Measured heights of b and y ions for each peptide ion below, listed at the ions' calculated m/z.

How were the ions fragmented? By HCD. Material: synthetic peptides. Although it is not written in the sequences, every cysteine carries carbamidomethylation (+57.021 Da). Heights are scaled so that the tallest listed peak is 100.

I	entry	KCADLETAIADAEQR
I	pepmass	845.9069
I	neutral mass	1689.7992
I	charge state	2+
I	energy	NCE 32
#mass,norm. int.,label
175.119,19,y1
289.133,28,b2
303.178,37,y2
360.170,15,b3
475.197,32,b4
503.257,84,y4
588.281,20,b5
618.284,24,y5
689.321,66,y6
717.324,25,b6
781.859,3,y14²⁺
802.405,48,y7
818.371,11,b7
873.442,50,y8
889.408,17,b8
974.490,100,y9
1002.492,19,b9
1073.530,8,b10
1103.533,82,y10
1188.557,16,b11
1216.617,54,y11
1331.644,37,y12
1388.636,7,b13
1402.681,55,y13
1562.712,29,y14

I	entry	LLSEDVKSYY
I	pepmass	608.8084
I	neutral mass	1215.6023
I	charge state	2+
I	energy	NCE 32
#mass,norm. int.,label
182.081,46,y1
227.175,85,b2
314.207,11,b3
345.145,11,y2
432.177,9,y3
558.277,5,b5
560.271,84,y4
657.345,3,b6
659.340,37,y5
774.367,33,y6
872.472,10,b8
903.409,17,y7
990.441,100,y8
1035.536,4,b9
1103.526,13,y9

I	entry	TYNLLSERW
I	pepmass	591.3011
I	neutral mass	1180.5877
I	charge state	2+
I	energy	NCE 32
#mass,norm. int.,label
205.097,4,y1
265.118,26,b2
361.198,5,y2
379.161,23,b3
490.241,6,y3
492.245,7,b4
577.273,49,y4
690.357,64,y5
803.441,32,y6
917.484,100,y7
977.505,2,b8
1080.547,3,y8

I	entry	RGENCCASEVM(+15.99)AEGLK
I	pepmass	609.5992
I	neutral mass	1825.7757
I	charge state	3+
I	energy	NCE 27
#mass,norm. int.,label
147.113,18,y1
229.111,5,b4²⁺
260.197,4,y2
309.127,45,b5²⁺
317.218,29,y3
332.670,6,y6²⁺
343.172,5,b3
382.205,25,y7²⁺
389.142,11,b6²⁺
424.661,13,b7²⁺
446.261,11,y4
446.726,2,y8²⁺
457.215,25,b4
468.177,23,b8²⁺
490.242,14,y9²⁺
517.298,36,y5
525.760,3,y10²⁺
532.698,11,b9²⁺
582.232,4,b10²⁺
605.776,4,y11²⁺
617.246,34,b5
655.750,6,b11²⁺
664.333,76,y6
691.268,2,b12²⁺
755.790,2,b13²⁺
763.402,76,y7
777.277,38,b6
784.300,3,b14²⁺
807.334,2,y14²⁺
848.314,65,b7
892.444,47,y8
935.346,21,b8
979.477,100,y9
1050.514,33,y10
1064.388,39,b9
1163.457,8,b10
1210.544,5,y11
1310.492,2,b11

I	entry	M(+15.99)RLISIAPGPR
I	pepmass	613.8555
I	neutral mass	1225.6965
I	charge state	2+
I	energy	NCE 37
#mass,norm. int.,label
175.119,19,y1
272.172,6,y2
304.144,6,b2
329.193,4,y3
426.246,46,y4
497.283,35,y5
540.338,42,y10²⁺
610.367,27,y6
617.344,4,b5
697.399,100,y7
730.428,6,b6
801.465,21,b7
810.483,58,y8
923.567,83,y9
955.539,4,b9

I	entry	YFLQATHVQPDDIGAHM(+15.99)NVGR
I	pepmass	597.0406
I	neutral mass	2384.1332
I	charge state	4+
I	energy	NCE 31
#mass,norm. int.,label
175.119,6,y1
232.140,7,y2
311.139,69,b2
331.209,4,y3
365.177,26,y6²⁺
400.695,7,y7²⁺
424.223,4,b3
429.206,24,y8²⁺
433.203,4,y12³⁺
445.252,15,y4
485.748,56,y9²⁺
543.261,13,y10²⁺
554.599,9,y15³⁺
588.281,15,y16³⁺
592.287,20,y5
600.775,2,y11²⁺
611.960,26,y17³⁺
649.301,100,y12²⁺
654.646,19,y18³⁺
692.341,83,y19³⁺
713.331,6,y13²⁺
729.346,19,y6
741.364,19,y20³⁺
762.865,13,y14²⁺
800.383,11,y7
831.394,15,y15²⁺
857.405,24,y8
881.918,9,y16²⁺
917.437,11,y17²⁺
970.489,6,y9
981.466,4,y18²⁺
1085.516,4,y10
1088.552,4,b9
1297.595,11,y12

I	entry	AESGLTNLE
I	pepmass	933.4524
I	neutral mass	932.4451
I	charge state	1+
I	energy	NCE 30
#mass,norm. int.,label
148.060,29,y1
201.087,44,b2
261.145,72,y2
288.119,22,b3
345.140,48,b4
375.187,24,y3
458.225,58,b5
476.235,29,y4
559.272,38,b6
673.315,30,b7
786.399,100,b8